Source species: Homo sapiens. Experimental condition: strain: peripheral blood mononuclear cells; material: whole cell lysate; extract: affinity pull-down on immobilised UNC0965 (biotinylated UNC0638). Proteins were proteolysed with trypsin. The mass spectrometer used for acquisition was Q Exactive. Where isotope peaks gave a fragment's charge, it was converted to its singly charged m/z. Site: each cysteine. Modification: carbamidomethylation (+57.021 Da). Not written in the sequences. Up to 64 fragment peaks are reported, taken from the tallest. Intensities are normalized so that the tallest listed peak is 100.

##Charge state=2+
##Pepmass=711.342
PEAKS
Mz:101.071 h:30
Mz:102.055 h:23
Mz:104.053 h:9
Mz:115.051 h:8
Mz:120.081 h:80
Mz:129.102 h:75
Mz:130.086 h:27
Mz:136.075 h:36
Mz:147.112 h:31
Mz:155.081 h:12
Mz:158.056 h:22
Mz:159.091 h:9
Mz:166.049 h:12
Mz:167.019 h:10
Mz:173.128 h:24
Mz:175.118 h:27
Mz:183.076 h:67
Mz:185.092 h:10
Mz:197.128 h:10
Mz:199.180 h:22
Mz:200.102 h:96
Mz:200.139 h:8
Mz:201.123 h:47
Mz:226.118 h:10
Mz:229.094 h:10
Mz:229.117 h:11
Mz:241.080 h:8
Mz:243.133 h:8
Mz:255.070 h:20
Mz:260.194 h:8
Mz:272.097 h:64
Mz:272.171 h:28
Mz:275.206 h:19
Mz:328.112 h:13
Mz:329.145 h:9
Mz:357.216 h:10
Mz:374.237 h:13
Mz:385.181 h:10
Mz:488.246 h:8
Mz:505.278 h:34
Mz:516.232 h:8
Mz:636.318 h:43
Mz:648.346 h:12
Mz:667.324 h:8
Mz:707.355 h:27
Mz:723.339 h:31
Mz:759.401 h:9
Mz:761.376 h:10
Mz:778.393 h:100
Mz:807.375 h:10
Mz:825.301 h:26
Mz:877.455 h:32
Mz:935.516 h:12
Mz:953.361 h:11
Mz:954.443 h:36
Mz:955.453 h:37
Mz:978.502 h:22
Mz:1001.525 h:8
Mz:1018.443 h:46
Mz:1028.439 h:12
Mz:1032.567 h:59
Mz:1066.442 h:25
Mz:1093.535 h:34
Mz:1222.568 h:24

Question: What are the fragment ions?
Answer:
imm. Q: 101.071
imm. E: 102.055
imm. M: 104.053
y1-H2O: 129.102
y1-NH3: 130.086
y1: 147.112
b2-NH3: 183.076
b2: 200.102
y2: 260.194
b3: 329.145
y3-NH3: 357.216
y3: 374.237
y4-NH3: 488.246
y4: 505.278
y5: 636.318
y6: 707.355
y7: 778.393
y8: 877.455
y9: 978.502
y10: 1093.535
y11: 1222.568

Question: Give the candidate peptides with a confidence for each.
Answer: AQEDTVAAMMNIK (very strong, 99%)

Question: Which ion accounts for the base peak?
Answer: The ion y7 gives the peak at m/z 778.393; it corresponds to the last 7 residues (AAMMNIK), charge 1+.

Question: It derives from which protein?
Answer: Oligophrenin-1 (OPHN1, O60890), residues 535 to 547.

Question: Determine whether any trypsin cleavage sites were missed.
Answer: No missed sites.